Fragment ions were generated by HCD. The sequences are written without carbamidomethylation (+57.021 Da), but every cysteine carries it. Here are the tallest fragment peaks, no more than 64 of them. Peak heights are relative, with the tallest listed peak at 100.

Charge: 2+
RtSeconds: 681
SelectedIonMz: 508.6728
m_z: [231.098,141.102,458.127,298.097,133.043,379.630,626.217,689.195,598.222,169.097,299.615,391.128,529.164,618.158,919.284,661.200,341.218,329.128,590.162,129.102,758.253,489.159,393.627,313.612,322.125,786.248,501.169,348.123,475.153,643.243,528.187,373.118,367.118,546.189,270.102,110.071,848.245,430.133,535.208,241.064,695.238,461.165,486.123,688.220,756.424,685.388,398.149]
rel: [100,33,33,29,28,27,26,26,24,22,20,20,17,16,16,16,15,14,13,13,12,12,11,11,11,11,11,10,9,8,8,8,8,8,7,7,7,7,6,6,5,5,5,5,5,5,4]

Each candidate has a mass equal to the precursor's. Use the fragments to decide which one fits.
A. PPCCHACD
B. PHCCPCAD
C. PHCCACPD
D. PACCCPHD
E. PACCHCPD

(E)
Matched b and y fragment ions: 1 for A, 1 for B, 7 for C, 7 for D and 13 for E.

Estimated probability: 0.99
What each peak is:
ion	m/z
y2	231.098
y3	391.128
y4	528.187
y5	688.220
y6	848.245
y7	919.284
b2	169.097
b3	329.128
b4	489.159
b5	626.217
b5++	313.612
b6	786.248
b6++	393.627
y3-H2O	373.118
a2	141.102
a4	461.165
a5	598.222
a6	758.253
internal CH-CO	270.102
internal CH	298.097
internal CCH	458.127
internal ACCH	529.164
internal CCHC	618.158
imm. H	110.071
imm. C(cam)	133.043